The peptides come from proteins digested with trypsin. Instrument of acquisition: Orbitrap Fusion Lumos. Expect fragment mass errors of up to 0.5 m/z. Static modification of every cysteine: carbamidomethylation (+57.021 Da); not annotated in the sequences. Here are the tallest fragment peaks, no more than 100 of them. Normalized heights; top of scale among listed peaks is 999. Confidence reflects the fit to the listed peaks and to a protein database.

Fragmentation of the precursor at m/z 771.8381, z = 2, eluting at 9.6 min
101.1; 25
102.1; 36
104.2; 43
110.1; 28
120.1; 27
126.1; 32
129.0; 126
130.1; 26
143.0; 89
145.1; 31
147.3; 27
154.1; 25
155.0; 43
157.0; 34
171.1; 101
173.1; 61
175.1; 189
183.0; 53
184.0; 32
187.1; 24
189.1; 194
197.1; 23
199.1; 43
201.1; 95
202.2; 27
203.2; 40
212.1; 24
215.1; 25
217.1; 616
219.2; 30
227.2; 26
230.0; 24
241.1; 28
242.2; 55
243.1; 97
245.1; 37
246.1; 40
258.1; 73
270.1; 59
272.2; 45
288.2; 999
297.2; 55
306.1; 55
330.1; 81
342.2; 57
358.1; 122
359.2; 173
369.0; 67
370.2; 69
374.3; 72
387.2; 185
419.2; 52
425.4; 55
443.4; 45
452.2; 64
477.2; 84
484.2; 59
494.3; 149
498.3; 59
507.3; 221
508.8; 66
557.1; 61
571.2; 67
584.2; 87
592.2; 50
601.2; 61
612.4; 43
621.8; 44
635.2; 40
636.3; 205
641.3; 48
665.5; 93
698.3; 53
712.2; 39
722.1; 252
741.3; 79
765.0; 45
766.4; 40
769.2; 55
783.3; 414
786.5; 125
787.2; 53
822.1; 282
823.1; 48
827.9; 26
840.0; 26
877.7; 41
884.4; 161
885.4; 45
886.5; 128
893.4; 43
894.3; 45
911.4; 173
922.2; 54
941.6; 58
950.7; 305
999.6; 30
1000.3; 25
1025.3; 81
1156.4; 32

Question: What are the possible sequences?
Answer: SEAVMNQFENSMR - 0.99

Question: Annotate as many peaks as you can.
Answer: 104.2 immonium M, 120.1 immonium F, 175.1 y1+, 189.1 a2+, 199.1 b2-H2O+, 217.1 b2+, 270.1 b3-H2O+, 288.2 b3+, 306.1 y2+, 359.2 a4+, 387.2 b4+, 507.3 y4+, 636.3 y5+, 766.4 y6-NH3+, 783.3 y6+, 893.4 y7-H2O+, 911.4 y7+, 1025.3 y8+, 1156.4 y9+

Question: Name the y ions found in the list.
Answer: y1, y2, y4, y5, y6, y7, y8 and y9.

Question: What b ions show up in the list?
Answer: b2, b3 and b4.

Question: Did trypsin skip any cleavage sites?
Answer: No missed cleavages.

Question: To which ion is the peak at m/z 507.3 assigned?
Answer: m/z: 507.3 | Ion: y4+ | Description: the last 4 residues (NSMR), charge 1+